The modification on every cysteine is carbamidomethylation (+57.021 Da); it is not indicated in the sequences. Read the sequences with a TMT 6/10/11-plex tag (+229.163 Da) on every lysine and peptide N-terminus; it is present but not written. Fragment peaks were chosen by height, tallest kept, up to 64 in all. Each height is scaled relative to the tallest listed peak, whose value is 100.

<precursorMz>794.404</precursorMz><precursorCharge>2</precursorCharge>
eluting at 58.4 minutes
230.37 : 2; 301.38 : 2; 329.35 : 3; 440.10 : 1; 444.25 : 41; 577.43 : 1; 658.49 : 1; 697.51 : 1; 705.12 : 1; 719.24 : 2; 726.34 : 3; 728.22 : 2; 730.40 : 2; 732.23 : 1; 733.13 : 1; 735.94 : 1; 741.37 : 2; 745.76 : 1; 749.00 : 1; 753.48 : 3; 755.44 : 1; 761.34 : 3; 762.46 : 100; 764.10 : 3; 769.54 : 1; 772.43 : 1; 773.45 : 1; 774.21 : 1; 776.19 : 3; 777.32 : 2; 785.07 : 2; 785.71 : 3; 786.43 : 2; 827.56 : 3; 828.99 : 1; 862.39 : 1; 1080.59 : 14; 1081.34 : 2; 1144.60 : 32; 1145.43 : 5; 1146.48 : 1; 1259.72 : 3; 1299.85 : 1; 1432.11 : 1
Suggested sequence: VDPGQTPM[Oxidation]EVNR 0.90
Formula: C63[13C]4H111N18[15N]O23S
Explained intensity: 37%
Protein: cAMP-dependent protein kinase type I regulatory subunit (PAPYR_9210, A0ABQ8UAK6)
Taxon: Paratrimastix pyriformis
Precursor neutral mass: 1586.793 Da
Order taken from the database: P3-Q5, P7-R12
Peak annotations:
230.37 : 2 ?; 301.38 : 2 a_1; 329.35 : 3 b_1; 440.10 : 1 ?; 444.25 : 41 b_2; 577.43 : 1 ?; 658.49 : 1 ?; 697.51 : 1 ?; 705.12 : 1 ?; 719.24 : 2 ?; 726.34 : 3 b_5; 728.22 : 2 ?; 730.40 : 2 ?; 732.23 : 1 ?; 733.13 : 1 ?; 735.94 : 1 ?; 741.37 : 2 ?; 745.76 : 1 ?; 749.00 : 1 ?; 753.48 : 3 ?; 755.44 : 1 ?; 761.34 : 3 y_6; 762.46 : 100 ?; 764.10 : 3 ?; 769.54 : 1 ?; 772.43 : 1 ?; 773.45 : 1 ?; 774.21 : 1 ?; 776.19 : 3 ?; 777.32 : 2 ?; 785.07 : 2 ?; 785.71 : 3 precursor-H2O 2+; 786.43 : 2 ?; 827.56 : 3 b_6; 828.99 : 1 ?; 862.39 : 1 ?; 1080.59 : 14 ?; 1081.34 : 2 ?; 1144.60 : 32 y_10; 1145.43 : 5 y_10 M+1; 1146.48 : 1 ?; 1259.72 : 3 y_11; 1299.85 : 1 ?; 1432.11 : 1 ?

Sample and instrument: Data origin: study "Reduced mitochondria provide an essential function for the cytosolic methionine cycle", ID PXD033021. The sample under study is from Paratrimastix pyriformis. Experimental condition: material: cells; tmt channels: differential centrifugation subcellular fractions (LOPIT). Digestion was done with trypsin. The instrument in this experiment was Orbitrap Fusion; ions were fragmented by CID. Fragment tolerance: 0.5 m/z.